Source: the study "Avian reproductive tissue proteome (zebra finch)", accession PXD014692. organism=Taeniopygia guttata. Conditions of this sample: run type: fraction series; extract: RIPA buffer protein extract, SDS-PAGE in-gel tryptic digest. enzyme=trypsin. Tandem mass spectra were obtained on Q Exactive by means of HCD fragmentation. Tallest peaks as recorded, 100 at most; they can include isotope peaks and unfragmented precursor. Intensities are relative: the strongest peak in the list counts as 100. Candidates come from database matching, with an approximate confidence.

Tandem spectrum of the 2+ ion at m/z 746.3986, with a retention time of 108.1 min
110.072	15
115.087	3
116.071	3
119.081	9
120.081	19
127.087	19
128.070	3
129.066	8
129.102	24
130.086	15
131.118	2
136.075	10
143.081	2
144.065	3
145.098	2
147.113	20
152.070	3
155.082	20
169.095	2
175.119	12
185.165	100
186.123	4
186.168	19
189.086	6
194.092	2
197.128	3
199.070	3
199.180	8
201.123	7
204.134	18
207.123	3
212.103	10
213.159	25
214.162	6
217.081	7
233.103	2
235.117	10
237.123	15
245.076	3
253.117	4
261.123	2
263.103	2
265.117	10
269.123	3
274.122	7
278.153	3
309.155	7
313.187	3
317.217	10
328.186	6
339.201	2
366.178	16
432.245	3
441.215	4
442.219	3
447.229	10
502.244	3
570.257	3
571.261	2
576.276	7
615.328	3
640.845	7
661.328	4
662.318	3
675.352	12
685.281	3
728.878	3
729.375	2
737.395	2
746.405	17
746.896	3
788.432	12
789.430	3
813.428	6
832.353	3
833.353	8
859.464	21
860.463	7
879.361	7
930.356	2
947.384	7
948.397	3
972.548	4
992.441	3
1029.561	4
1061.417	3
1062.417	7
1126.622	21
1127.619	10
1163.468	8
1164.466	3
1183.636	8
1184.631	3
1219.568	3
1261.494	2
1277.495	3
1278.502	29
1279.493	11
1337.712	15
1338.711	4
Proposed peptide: GPGPGPGLALVEGSAGR (prob. 0.99)
Mods: none
Share of listed intensity explained: 31%
Order taken from the database: G1-P2, G13-G16
Fragment assignments: 127.087 -> a2 | 155.082 -> b2 | 175.119 -> y1 | 194.092 -> b3-18 | 212.103 -> b3 | 309.155 -> b4 | 339.201 -> int. PGLA | 366.178 -> b5 | 447.229 -> y5 | 502.244 -> b7-18 | 576.276 -> y6 | 615.328 -> b8-18 | 640.845 -> y14^2+ | 675.352 -> y7 | 737.395 -> precursor-18^2+ | 746.405 -> precursor^2+ | 788.432 -> y8 | 789.430 -> y8 M+1 | 859.464 -> y9 | 860.463 -> y9 M+1 | 972.548 -> y10 | 1029.561 -> y11 | 1126.622 -> y12 | 1127.619 -> y12 M+1 | 1183.636 -> y13 | 1184.631 -> y13 M+1 | 1337.712 -> y15 | 1338.711 -> y15 M+1